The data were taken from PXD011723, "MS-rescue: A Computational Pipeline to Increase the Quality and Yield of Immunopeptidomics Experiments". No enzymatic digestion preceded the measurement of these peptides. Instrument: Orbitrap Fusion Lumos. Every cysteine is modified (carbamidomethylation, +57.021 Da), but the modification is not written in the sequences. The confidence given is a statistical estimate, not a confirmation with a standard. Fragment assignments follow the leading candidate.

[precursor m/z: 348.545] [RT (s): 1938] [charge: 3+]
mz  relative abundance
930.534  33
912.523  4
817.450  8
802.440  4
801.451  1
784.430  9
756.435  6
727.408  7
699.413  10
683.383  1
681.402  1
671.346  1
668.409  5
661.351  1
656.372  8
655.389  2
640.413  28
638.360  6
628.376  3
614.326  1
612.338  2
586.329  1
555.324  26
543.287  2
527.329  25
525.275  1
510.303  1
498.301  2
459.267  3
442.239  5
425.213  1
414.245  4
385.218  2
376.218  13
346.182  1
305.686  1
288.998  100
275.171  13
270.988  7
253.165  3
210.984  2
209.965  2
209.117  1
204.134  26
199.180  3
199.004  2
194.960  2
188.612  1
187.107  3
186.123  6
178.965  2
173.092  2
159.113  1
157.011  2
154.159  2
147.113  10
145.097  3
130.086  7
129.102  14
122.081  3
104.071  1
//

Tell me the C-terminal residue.
Lysine, written K.

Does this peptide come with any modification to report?
No reportable modification.

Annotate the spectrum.
  147.113 y1 +K
  204.134 y2 +G
  275.171 y3 +A
  376.218 y4 +T
  188.612 y4++
  661.351 y7 +DGI
  817.450 y8 +R
  930.534 y9 +L
  498.301 b4
  555.324 b5 +G
  668.409 b6 +I
  129.102 y1-H2O
  130.086 y1-NH3
  186.123 y2-H2O
  187.107 y2-NH3
  912.523 y9-H2O
  199.180 a2
  527.329 a5
  640.413 a6
  385.218 int. LRD
  442.239 int. LRDG

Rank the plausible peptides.
ILRDGITAGK (0.99)

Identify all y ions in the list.
y1, y2, y3, y4, y7, y8 and y9.

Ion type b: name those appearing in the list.
b4, b5 and b6.

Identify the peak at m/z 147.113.
Assignment for m/z 147.113: y1, i.e. the last residue (K), charge 1+.

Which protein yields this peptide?
Butyrophilin subfamily 3 member A1 (BTN3A1, O00481), residues 99 to 108; it is shared, with other genes numbering 2.